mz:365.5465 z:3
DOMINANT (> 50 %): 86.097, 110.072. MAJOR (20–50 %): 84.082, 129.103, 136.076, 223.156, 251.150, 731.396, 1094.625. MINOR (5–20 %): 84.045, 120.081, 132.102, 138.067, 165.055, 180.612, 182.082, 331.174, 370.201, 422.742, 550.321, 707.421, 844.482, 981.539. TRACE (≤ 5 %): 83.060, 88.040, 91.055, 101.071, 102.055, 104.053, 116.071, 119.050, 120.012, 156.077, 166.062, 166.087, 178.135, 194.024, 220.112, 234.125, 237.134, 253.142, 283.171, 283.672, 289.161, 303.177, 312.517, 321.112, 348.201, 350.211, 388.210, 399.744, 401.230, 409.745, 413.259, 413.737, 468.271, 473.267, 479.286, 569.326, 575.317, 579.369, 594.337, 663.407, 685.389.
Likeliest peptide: HLHQRKYL - almost certain, 99%
Modified residues: none; Molecular formula: C50H79N17O11; Calculated monoisotopic mass: 1093.6145 Da; Precursor mass error: +2.9 ppm; Share of listed intensity explained: 69%; Backbone bonds with an ion: 4 of 7; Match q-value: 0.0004; Organism: Homo sapiens; Neutral mass: 1093.618 Da
Assignments:
H immonium	110.072
L/I immonium	86.097
Y immonium	136.076
K-NH3 immonium	84.082
b2	251.150
precursor	1094.625
a2	223.156
y1	132.102
Q-NH3 immonium	84.045
internal HQRK	550.321
y5	707.421
y6++	422.742
b3-H2O	370.201
y6	844.482
y7++	479.286
b3	388.210
Q immonium	101.071
internal QRK	413.259
b7-H2O++	473.267

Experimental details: Taxon: Homo sapiens. These are peptides measured without any protease digest. The mass spectrometer was orbitrap.